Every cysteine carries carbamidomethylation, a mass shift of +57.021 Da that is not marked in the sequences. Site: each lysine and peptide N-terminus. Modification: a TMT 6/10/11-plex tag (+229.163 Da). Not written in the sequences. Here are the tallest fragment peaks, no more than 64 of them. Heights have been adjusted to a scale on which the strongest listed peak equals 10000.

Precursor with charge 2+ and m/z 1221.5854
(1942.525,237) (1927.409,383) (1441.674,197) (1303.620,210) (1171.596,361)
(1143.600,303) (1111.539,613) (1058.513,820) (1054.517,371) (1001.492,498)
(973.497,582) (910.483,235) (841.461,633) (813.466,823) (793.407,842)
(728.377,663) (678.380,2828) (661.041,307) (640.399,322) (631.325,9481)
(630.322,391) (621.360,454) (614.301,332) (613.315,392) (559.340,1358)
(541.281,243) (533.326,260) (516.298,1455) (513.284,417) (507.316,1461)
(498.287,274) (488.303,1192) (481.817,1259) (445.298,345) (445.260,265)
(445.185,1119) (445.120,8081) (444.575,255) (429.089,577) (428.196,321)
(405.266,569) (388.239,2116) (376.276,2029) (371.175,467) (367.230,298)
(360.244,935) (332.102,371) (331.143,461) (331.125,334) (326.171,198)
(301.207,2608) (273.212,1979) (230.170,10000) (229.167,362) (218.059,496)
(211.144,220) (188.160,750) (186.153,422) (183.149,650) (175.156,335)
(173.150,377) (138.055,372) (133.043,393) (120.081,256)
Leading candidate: ASQDPLCGLCGNFN[Deamidated]GNMK - 99%
Monoisotopic mass: 2441.1543 Da; Precursor error: +0.8 ppm; Backbone bonds with an ion: 16 of 17; Protein: Mucin-6 (MUC6, Q6W4X9); Residues: 993-1010; Protein's organism: Homo sapiens; Measured neutral mass: 2441.156 Da; Order not fixed by the main ion series: N12-F13
Peak identities: y1 at 376.276, y2 at 507.316, y3 at 621.360, y4 at 678.380, y5 at 793.407, y7 at 1054.517, y8 at 1111.539, y11 at 1441.674, b1 at 301.207, b2 at 388.239, b3 at 516.298, b4 at 631.325, b5 at 728.377, b6 at 841.461, b7 at 1001.492, b8 at 1058.513, b9 at 1171.596, b3-H2O at 498.287, b4-H2O at 613.315, b4-NH3 at 614.301, a1 at 273.212, a2 at 360.244, a3 at 488.303, a6 at 813.466, a7 at 973.497, a9 at 1143.600, internal PL-CO at 183.149, internal PL at 211.144, internal CG at 218.059, internal DPL at 326.171, internal SQD at 331.125, internal LCG at 331.143, internal CGN at 332.102, internal PLC at 371.175, internal PLCG at 428.196, internal LCGN at 445.185, internal PLCGL at 541.281, Imm-F at 120.081, Imm-C(cam) at 133.043, tag ion at 230.170

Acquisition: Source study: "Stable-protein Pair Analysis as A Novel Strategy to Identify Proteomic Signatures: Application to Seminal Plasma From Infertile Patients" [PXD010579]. The origin of the sample is Homo sapiens. The enzyme used for digestion was trypsin. The fragmentation method was HCD, and the measurements were made on LTQ Orbitrap Velos.